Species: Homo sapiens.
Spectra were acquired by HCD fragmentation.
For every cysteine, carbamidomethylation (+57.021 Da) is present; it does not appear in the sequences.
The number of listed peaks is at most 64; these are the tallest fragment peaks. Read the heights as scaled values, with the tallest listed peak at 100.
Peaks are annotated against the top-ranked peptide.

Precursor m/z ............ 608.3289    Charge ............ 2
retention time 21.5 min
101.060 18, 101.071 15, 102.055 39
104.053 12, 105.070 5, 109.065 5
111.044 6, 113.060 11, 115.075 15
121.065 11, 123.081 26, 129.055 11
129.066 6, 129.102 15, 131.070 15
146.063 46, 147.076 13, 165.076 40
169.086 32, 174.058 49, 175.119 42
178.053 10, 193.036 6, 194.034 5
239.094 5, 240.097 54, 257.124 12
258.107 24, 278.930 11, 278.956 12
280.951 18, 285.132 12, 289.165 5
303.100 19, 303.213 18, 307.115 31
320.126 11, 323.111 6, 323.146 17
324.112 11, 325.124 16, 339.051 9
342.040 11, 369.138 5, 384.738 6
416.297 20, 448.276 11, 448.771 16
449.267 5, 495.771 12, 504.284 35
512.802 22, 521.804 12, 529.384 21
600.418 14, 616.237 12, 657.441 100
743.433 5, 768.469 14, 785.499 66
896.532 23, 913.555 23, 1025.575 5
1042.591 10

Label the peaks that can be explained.
101.071 -> immonium Q | 102.055 -> immonium E | 104.053 -> immonium M | 129.066 -> internal GA | 146.063 -> a_1 | 174.058 -> b_1 | 175.119 -> y_1 | 240.097 -> internal EQ-H2O | 257.124 -> internal QQ | 258.107 -> internal EQ | 303.100 -> b_2 | 303.213 -> y_2 | 384.738 -> y_7-NH3++ | 416.297 -> y_3 | 448.771 -> y_8-NH3++ | 512.802 -> y_9-H2O++ | 521.804 -> y_9++ | 529.384 -> y_4 | 600.418 -> y_5 | 616.237 -> b_5 | 657.441 -> y_6 | 768.469 -> y_7-NH3 | 785.499 -> y_7 | 896.532 -> y_8-NH3 | 913.555 -> y_8 | 1025.575 -> y_9-NH3 | 1042.591 -> y_9

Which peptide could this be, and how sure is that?
[Acetyl]-MEQQGALLKR (prob. 99%)

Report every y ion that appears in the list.
y1, y2, y3, y4, y5, y6, y7, y8 and y9.

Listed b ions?
b1, b2 and b5.